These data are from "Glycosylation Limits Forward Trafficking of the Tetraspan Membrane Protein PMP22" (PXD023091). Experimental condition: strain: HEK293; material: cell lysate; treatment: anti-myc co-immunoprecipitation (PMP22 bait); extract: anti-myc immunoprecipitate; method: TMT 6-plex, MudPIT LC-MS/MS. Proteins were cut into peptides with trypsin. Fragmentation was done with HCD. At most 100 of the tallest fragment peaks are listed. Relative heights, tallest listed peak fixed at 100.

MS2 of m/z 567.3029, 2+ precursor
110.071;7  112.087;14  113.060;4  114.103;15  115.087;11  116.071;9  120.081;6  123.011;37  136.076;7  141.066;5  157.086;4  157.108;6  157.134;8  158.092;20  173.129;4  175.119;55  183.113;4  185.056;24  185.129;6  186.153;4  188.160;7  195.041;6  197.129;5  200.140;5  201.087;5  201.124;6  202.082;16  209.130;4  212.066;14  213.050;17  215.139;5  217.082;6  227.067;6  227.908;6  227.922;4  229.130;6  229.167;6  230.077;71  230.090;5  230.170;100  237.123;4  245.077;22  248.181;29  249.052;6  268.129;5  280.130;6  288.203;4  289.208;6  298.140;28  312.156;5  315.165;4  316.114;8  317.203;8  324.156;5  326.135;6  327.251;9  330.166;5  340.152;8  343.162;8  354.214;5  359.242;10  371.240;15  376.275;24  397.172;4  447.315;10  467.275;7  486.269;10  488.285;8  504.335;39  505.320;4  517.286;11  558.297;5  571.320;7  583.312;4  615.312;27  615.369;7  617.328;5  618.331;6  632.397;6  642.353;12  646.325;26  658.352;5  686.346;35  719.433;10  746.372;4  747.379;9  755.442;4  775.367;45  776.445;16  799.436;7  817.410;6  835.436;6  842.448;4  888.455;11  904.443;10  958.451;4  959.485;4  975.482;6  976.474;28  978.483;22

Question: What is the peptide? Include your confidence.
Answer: [+229.1629]-SAEEELAR [99%]

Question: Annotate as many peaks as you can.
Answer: 175.119 y1 | 359.242 y3 | 488.285 y4 | 617.328 y5 | 746.372 y6 | 817.410 y7 | 317.203 b1 | 517.286 b3 | 646.325 b4 | 775.367 b5 | 888.455 b6 | 959.485 b7 | 157.108 y1-18 | 158.092 y1-17 | 229.130 y2-17 | 289.208 a1 | 618.331 a4 | 747.379 a5 | 558.297 precursor-18^2 | 112.087 Imm-R-17 | 230.170 intact tag

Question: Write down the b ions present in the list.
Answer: b1, b3, b4, b5, b6 and b7.